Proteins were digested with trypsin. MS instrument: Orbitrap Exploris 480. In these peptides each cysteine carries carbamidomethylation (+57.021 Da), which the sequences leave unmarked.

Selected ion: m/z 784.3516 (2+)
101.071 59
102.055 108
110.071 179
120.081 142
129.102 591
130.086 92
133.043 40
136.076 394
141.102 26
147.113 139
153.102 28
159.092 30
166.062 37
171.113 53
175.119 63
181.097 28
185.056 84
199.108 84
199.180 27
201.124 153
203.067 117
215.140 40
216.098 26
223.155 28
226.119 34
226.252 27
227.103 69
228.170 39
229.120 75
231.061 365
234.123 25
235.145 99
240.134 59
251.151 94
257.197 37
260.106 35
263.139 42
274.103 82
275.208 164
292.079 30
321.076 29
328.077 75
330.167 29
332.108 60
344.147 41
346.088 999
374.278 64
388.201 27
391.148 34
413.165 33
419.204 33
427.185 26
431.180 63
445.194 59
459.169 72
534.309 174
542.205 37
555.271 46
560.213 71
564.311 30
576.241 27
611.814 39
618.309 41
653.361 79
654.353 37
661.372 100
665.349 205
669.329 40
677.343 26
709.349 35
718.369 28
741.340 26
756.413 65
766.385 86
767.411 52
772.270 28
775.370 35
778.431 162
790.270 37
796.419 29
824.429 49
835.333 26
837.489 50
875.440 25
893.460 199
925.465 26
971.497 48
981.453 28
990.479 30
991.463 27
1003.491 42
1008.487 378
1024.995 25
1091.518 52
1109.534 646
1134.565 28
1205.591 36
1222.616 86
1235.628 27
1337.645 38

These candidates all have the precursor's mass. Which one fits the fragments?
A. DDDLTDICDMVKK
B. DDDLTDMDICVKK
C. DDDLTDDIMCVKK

C fits best. For the b and y ions, the match counts are 15 for A, 16 for B and 18 for C.

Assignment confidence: secure
Identified fragments: y(1) = 147.113; y(2) = 275.208; y(3) = 374.278; y(4) = 534.309; y(5) = 665.349; y(6) = 778.431; y(7) = 893.460; y(8) = 1008.487; y(9) = 1109.534; y(9)++ = 555.271; y(10) = 1222.616; y(10)++ = 611.814; y(11) = 1337.645; y(11)++ = 669.329; b(2) = 231.061; b(3) = 346.088; b(4) = 459.169; b(7) = 790.270; y(1)-H2O = 129.102; y(1)-NH3 = 130.086; y(2)-H2O = 257.197; y(7)-H2O = 875.440; y(8)-H2O = 990.479; y(8)-NH3 = 991.463; y(9)-H2O = 1091.518; y(10)-NH3 = 1205.591; b(3)-H2O = 328.077; b(5)-H2O = 542.205; b(7)-H2O = 772.270; a(2) = 203.067; a(4) = 431.180; int(DL-CO) = 201.124; int(LT) = 215.140; int(VK) = 228.170; int(DL) = 229.120; int(CV) = 260.106; int(MC) = 292.079; int(DLT) = 330.167; int(TDD) = 332.108; int(DDL) = 344.147; int(CVK) = 388.201; int(MCV) = 391.148; int(DDLT) = 445.194; imm(C(cam)) = 133.043